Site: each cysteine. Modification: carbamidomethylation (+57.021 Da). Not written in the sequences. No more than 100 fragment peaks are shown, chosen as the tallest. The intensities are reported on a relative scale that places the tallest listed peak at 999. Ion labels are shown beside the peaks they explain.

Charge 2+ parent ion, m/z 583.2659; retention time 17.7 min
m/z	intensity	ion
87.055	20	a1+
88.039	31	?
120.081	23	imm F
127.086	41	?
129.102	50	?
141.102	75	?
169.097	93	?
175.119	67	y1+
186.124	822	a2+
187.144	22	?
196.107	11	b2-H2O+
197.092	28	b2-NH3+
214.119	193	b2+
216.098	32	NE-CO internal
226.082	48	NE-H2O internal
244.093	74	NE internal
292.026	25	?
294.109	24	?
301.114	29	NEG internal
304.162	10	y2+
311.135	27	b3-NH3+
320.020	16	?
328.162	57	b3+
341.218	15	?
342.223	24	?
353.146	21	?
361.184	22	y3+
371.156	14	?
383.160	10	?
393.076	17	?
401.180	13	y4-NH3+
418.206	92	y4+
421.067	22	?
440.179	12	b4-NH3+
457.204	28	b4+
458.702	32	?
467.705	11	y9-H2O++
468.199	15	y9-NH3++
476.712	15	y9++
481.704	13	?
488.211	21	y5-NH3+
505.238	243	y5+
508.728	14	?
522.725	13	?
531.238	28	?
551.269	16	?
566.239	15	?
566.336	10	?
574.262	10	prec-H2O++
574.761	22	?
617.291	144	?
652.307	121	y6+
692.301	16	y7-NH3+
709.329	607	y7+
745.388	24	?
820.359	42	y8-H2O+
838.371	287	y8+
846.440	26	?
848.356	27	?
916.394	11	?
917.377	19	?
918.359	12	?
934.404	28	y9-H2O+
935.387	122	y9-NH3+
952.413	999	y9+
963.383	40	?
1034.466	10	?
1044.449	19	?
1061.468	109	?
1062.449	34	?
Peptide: NVNEGFSGGER
Match confidence: 99%
Modifications: none; Chemical formula: C47H72N16O19; Calculated mass: 1164.5160 Da; Mass error: +1.1 ppm; Bond coverage: 9 of 10; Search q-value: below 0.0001; Observed mass: 1164.517 Da; Order not shown by the fragments: N1-V2

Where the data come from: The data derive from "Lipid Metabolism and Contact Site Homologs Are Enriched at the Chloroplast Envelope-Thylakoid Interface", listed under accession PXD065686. Material from Lathyrus oleraceus was analysed. Recorded for this sample: material: chloroplast membrane fraction; extract: sucrose gradient membrane fraction, in-gel tryptic digest. The proteins were cleaved with trypsin. Acquired on Orbitrap Eclipse.